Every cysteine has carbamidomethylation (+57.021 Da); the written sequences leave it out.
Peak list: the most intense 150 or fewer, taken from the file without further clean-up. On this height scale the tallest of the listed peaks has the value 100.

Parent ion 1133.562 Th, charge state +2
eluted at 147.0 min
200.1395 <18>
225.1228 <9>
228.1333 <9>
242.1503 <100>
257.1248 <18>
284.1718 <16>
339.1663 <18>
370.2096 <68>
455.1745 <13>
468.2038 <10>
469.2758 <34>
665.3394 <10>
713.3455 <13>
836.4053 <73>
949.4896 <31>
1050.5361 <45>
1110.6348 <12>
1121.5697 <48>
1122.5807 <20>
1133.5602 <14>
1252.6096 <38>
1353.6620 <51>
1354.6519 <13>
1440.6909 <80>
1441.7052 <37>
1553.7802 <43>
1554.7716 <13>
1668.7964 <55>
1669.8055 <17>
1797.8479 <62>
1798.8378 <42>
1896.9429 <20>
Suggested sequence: LQQVEDLSTMATLGNSFFHK
Reliability: 0.99
Intensity explained: 92%
Bonds covered: 14 of 19
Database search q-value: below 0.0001
Source protein: von Willebrand factor (Vwf, Q8CIZ8)
Protein positions: 1851-1870
Taxon: Mus musculus
Ion assignments: 284.1718 y(2), 665.3394 y(5), 836.4053 y(7), 949.4896 y(8), 1050.5361 y(9), 1121.5697 y(10), 1252.6096 y(11), 1353.6620 y(12), 1440.6909 y(13), 1553.7802 y(14), 1668.7964 y(15), 1797.8479 y(16), 242.1503 b(2), 370.2096 b(3), 469.2758 b(4), 713.3455 b(6), 225.1228 b(2)-NH3, 1133.5602 parent²⁺, 200.1395 internal-QV-CO, 228.1333 internal-QV, 257.1248 internal-QQ, 1122.5807 y(10) 13C, 1441.7052 y(13) 13C, 1554.7716 y(14) 13C, 1669.8055 y(15) 13C, 1798.8378 y(16) 13C

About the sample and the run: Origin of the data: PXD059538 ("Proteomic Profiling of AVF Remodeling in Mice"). The origin of the sample is Mus musculus. The study examines early vascular remodeling after arteriovenous fistula (AVF) creation in mice. Inferior vena cava tissue was collected at postoperative day 7 from AVF and sham-operated male mice and profiled by proteomics to find differentially expressed proteins and pathways. Conditions of this sample: material: inferior vena cava tissue; time: postoperative day 7. Proteins were cut into peptides with trypsin. These spectra were measured on Q Exactive HF.